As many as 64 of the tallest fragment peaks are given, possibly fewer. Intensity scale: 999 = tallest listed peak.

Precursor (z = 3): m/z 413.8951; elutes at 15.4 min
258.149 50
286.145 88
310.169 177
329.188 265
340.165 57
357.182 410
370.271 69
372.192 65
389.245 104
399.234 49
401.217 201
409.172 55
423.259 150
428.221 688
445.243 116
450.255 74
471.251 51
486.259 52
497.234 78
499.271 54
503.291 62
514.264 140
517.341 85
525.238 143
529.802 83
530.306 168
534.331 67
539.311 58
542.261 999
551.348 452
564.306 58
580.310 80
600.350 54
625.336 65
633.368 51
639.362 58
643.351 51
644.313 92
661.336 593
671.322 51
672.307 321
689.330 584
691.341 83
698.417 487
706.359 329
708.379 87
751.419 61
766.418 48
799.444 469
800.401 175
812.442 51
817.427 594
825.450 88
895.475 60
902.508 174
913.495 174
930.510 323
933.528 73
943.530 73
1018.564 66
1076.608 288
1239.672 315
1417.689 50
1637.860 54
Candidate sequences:
  REAANFKLKY (99%)
Modifications: none
Formula: C57H90N16O15
Calculated mass: 1238.6772 Da
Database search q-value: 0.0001
Source protein: Signal recognition particle subunit SRP72 (SRP72, O76094)
Species: Homo sapiens
Measured neutral mass: 1238.663 Da
Stretches of unproven order: R1-E2
Peak labels: [(258.149, "a2"), (286.145, "b2"), (310.169, "y2"), (329.188, "a3"), (340.165, "b3-NH3"), (357.182, "b3"), (370.271, "int(KLK)"), (389.245, "int(FKL)"), (423.259, "y3"), (428.221, "b4"), (503.291, "int(NFKL)"), (514.264, "a5"), (517.341, "int(FKLK)"), (525.238, "b5-NH3"), (529.802, "b9++"), (534.331, "y4-NH3"), (542.261, "b5"), (551.348, "y4"), (661.336, "a6"), (671.322, "b6-H2O"), (672.307, "b6-NH3"), (689.330, "b6"), (698.417, "y5"), (800.401, "b7-NH3"), (812.442, "y6"), (817.427, "b7"), (902.508, "a8"), (913.495, "b8-NH3"), (930.510, "b8"), (1239.672, "prec")]

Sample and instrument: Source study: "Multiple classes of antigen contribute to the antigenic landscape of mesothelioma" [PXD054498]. The sample was sourced from Homo sapiens. A protease was not used on the sample before the peptides were measured. The instrument used was Bruker Daltonics timsTOF series.